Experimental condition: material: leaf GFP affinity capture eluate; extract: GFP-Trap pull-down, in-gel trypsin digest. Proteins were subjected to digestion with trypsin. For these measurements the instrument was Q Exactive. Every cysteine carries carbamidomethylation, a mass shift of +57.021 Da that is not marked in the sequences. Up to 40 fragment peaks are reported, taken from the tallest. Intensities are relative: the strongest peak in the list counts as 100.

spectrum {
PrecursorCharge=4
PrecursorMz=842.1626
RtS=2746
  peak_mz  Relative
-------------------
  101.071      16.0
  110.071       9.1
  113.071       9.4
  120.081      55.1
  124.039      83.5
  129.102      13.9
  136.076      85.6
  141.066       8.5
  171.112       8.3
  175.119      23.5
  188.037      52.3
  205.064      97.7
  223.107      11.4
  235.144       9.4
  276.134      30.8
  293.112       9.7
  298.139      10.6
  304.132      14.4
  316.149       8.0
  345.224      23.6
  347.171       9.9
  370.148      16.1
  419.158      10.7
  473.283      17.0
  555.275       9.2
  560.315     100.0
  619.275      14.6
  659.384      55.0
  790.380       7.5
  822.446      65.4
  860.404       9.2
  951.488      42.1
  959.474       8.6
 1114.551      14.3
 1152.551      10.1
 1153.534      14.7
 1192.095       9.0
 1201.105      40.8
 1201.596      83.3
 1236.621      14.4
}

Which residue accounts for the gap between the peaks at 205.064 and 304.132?
Measured gap 99.068 versus residue mass 99.068: a match to valine (V).

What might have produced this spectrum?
{"GM[+15.9949]VDSLFQAPTGTGTHHAVLQSYEYVSQGLR": 0.99}

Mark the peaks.
101.071	Q immonium
110.071	H immonium
120.081	F immonium
136.076	Y immonium
141.066	b2-CH4SO
171.112	internal AV
175.119	y1
205.064	b2
276.134	a3
293.112	internal YE
298.139	internal DSL-H2O
304.132	b3
316.149	internal DSL
345.224	y3
347.171	internal FQA
419.158	b4
473.283	y4
555.275	b6-CH4SO
560.315	y5
619.275	b6
659.384	y6
822.446	y7
951.488	y8
1114.551	y9
1192.095	y22-H2O 2+
1201.105	y22 2+
1236.621	y23 2+

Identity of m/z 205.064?
The identity of the m/z 205.064 peak is b2: the first 2 residues (GM), charge 1+.

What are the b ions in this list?
b2, b3, b4 and b6.